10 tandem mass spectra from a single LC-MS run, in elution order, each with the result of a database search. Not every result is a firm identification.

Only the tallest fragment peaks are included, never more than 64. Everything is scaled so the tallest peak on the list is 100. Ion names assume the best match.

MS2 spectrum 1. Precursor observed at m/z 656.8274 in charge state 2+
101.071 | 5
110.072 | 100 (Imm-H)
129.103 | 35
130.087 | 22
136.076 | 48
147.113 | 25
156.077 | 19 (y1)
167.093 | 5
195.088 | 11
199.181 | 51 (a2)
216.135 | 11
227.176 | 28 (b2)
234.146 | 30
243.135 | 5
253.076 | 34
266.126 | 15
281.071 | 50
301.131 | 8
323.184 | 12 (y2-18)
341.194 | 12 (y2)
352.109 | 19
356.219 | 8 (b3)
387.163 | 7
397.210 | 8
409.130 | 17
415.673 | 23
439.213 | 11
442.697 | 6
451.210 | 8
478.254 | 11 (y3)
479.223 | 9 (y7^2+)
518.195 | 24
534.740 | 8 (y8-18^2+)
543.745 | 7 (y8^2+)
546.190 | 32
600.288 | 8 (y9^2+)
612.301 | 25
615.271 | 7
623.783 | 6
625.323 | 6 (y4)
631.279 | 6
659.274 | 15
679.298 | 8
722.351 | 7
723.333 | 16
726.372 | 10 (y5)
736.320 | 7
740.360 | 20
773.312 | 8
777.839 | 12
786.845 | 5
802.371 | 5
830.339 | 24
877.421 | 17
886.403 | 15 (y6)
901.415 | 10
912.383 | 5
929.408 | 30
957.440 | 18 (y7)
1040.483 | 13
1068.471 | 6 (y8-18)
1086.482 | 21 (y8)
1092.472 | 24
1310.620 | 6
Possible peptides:
* LLEAC[Carbamidomethyl]TFHK[Carbamidomethyl]H: 70%

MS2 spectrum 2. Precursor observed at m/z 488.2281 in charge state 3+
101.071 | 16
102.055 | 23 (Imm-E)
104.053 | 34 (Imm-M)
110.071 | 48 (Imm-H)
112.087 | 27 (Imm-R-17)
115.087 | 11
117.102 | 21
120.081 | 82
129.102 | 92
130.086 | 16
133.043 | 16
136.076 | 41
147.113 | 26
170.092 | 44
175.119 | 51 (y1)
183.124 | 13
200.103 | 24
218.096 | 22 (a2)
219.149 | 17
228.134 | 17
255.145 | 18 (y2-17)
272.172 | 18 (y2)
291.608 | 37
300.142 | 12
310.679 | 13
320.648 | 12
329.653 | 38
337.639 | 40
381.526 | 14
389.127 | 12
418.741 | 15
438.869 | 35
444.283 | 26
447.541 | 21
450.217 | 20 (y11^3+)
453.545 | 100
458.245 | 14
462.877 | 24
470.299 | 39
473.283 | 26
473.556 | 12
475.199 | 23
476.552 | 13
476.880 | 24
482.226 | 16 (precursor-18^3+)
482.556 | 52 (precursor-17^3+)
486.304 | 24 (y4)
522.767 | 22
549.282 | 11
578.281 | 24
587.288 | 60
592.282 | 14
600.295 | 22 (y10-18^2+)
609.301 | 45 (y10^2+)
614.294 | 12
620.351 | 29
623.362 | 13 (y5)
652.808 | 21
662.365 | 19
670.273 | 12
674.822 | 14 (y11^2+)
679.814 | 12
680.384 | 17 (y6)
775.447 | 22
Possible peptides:
* NMEELKGHLTPR with a calcium ion in place of two protons (+37.947 Da); the site is not settled: 90%
Protein: Apolipoprotein A-IV (Apoa4, P06728)
Position in protein: 193-204

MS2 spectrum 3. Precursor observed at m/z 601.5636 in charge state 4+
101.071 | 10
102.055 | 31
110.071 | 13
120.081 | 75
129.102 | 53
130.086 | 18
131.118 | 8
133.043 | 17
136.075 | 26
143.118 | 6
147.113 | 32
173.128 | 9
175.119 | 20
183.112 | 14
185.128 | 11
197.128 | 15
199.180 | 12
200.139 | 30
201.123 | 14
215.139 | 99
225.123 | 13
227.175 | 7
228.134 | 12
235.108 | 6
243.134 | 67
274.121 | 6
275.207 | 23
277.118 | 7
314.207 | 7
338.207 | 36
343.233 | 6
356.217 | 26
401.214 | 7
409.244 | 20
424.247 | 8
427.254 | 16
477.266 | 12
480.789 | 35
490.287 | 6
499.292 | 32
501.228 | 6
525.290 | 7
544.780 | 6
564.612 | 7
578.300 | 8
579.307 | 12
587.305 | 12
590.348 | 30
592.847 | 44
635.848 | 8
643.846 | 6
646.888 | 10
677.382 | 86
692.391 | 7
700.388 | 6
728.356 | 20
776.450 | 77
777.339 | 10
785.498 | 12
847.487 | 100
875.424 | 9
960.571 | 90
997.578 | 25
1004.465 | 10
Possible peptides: unknown

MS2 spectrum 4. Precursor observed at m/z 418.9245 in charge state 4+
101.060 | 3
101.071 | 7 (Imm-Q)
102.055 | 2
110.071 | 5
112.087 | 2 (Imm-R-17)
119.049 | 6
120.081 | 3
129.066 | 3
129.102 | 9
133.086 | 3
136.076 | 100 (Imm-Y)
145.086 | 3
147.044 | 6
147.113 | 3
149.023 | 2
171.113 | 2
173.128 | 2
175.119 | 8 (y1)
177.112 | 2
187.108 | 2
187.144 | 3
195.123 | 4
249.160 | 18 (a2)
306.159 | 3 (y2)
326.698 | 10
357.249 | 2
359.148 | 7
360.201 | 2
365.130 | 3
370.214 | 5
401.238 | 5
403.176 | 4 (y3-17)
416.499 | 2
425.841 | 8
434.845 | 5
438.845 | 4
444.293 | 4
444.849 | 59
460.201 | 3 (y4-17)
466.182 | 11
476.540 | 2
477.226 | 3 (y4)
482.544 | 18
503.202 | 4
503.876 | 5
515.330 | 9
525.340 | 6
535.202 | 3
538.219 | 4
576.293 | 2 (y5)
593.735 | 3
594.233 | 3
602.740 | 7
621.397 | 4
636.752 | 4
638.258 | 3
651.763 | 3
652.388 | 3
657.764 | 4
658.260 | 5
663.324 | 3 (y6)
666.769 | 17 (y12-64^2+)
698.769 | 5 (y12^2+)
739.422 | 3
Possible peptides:
* YLGAEYM[Oxidation]QSVGNMR and a calcium ion in place of two protons (+37.947 Da), position not fixed by the fragments: 40%

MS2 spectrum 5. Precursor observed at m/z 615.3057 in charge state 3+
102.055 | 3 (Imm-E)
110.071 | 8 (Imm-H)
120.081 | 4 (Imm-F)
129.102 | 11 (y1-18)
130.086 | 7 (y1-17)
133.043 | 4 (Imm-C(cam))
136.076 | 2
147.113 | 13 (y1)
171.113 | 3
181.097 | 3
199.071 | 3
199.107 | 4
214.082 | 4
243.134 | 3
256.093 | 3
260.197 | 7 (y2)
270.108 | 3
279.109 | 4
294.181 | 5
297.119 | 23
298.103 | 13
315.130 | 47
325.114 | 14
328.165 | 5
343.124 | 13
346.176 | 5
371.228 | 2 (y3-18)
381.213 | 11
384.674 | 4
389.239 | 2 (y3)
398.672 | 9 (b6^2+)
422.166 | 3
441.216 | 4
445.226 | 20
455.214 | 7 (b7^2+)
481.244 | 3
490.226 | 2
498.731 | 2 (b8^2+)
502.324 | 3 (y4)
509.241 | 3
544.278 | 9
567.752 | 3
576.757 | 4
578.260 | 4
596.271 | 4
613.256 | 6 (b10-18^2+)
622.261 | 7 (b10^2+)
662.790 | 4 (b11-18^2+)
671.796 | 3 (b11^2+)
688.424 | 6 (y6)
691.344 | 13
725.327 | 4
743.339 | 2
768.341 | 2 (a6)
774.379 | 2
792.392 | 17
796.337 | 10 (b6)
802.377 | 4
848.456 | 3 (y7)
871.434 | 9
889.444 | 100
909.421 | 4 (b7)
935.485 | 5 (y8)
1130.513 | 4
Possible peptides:
* HFRD[Dehydrated]EELSC[Carbamidomethyl]SVLELK: 50%
* HFRDE[Dehydrated]ELSC[Carbamidomethyl]SVLELK: 20%
* HFRDEE[Dehydrated]LSC[Carbamidomethyl]SVLELK: 20%
The peaks do not settle the modification site.

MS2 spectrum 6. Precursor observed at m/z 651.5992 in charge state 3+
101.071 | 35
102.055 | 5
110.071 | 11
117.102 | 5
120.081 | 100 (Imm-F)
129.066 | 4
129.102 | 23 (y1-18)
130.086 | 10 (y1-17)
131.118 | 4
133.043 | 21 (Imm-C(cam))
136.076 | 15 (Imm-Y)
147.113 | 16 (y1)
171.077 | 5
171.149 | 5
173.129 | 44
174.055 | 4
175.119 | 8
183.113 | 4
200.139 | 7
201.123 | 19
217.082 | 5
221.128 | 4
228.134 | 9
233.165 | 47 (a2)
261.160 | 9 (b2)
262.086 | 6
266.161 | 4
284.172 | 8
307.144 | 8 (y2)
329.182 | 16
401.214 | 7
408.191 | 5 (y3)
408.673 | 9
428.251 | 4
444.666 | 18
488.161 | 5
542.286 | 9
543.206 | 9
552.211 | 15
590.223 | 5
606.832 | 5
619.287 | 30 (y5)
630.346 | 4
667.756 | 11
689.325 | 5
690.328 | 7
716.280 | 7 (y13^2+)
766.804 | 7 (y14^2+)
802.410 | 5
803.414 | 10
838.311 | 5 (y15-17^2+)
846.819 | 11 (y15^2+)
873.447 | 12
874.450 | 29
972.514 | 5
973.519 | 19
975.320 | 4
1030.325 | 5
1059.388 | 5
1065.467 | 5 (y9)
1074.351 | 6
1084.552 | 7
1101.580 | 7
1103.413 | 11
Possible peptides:
* FLC[Carbamidomethyl]TGGVDPYADPNTC[Carbamidomethyl]K plus a calcium ion in place of two protons (+37.947 Da), site not determined: 90%

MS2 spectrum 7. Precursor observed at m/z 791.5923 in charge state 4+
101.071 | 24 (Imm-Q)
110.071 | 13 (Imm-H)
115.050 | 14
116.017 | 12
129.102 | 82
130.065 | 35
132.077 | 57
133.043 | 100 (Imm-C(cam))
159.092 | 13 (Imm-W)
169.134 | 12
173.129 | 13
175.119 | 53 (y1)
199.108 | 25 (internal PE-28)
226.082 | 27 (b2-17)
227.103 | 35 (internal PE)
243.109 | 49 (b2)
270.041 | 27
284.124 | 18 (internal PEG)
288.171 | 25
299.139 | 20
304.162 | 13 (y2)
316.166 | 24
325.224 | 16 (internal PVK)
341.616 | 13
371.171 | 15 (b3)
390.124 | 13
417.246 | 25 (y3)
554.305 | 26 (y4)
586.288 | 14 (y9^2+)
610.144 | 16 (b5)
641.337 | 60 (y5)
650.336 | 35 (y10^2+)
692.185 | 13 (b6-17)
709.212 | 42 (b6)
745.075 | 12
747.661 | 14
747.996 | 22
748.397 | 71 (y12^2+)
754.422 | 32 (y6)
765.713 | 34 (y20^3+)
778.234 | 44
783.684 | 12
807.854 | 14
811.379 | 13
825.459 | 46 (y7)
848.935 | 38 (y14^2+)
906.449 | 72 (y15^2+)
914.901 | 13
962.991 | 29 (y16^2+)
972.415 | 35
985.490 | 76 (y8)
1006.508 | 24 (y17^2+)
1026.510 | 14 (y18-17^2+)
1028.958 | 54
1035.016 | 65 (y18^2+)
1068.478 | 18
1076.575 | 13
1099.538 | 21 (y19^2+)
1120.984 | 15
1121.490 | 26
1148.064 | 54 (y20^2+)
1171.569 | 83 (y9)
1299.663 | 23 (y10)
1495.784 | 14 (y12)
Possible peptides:
* NQQEGVC[Carbamidomethyl]PEGSIDNSPVKWC[Carbamidomethyl]ALSHLER with an iron(III) ion in place of three protons (+52.911 Da) (unlocalised): 90%
Protein: Serotransferrin (Tf, Q921I1)
Position in protein: 344-370

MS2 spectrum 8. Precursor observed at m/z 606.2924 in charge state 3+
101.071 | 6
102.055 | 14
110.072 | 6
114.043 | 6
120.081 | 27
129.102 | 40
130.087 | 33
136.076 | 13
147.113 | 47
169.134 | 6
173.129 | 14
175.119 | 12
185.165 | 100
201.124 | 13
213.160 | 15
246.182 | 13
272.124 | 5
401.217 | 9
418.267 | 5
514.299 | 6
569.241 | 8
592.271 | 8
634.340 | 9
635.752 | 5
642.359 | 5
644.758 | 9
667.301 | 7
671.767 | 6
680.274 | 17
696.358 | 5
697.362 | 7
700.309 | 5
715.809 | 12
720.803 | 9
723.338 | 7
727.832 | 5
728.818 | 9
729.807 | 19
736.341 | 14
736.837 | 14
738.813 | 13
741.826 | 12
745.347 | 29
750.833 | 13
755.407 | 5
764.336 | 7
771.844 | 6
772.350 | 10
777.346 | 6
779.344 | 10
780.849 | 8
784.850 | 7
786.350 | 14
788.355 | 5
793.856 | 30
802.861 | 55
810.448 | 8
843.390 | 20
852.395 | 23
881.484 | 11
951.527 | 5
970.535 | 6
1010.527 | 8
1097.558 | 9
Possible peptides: unidentified

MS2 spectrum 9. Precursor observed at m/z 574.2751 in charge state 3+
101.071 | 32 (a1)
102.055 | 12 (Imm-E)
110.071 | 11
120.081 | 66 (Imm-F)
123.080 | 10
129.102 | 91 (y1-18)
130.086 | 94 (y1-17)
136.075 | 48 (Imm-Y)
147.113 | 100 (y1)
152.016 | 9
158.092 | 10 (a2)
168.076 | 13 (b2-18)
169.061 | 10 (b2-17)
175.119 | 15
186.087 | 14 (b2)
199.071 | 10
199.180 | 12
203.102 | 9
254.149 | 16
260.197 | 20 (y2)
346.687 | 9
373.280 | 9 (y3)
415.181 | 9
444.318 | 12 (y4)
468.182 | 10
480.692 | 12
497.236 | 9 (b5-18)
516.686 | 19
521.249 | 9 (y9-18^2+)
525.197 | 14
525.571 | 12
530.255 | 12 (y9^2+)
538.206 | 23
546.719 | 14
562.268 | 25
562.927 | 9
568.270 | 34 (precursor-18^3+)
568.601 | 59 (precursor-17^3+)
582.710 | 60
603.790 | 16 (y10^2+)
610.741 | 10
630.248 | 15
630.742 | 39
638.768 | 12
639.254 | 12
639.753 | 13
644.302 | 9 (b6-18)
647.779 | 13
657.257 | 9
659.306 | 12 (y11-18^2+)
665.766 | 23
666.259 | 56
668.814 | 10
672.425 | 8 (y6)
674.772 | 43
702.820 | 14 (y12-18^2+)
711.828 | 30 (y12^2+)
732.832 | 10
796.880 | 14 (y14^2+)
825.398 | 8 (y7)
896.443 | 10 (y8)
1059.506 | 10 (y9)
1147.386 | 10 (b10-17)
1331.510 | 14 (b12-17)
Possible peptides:
* QGISEFYADDIALLK and a calcium ion in place of two protons (+37.947 Da), position not fixed by the fragments: 90%

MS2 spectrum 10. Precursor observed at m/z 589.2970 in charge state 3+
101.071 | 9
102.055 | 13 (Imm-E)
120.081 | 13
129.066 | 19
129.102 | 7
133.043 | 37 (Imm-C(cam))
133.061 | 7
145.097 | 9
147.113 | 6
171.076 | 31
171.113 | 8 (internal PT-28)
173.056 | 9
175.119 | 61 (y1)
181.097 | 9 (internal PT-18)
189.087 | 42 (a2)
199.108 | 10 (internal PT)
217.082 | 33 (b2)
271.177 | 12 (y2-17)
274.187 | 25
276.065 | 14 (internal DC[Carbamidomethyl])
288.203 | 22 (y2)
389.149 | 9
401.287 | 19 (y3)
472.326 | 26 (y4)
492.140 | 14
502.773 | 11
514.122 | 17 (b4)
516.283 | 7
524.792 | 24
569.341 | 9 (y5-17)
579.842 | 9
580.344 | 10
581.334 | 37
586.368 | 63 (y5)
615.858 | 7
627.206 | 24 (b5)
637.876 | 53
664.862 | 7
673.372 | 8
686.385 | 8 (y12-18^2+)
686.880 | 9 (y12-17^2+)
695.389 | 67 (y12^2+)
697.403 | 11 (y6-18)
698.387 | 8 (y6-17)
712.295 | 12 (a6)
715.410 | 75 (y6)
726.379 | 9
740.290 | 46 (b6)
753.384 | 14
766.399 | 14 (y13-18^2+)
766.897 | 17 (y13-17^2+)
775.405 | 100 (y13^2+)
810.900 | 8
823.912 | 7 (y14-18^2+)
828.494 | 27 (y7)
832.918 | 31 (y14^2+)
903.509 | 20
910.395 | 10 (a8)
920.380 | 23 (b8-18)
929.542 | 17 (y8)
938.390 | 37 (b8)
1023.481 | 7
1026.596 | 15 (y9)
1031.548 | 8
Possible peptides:
* TDC[Carbamidomethyl]DILPTIENAIIR + a sodium ion in place of a proton (+21.982 Da) (site open): 90%
Protein: Complement factor H-related protein C (Cfhr4, Q0KHD3)
Position in protein: 696-710

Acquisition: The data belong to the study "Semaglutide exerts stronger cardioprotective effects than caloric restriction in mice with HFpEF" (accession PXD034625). Sample: Mus musculus. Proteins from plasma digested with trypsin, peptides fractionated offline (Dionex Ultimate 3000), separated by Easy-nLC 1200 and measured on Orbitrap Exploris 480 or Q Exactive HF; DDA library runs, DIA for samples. Experimental condition: material: blood plasma. Cleaved with trypsin. Dissociation method: HCD.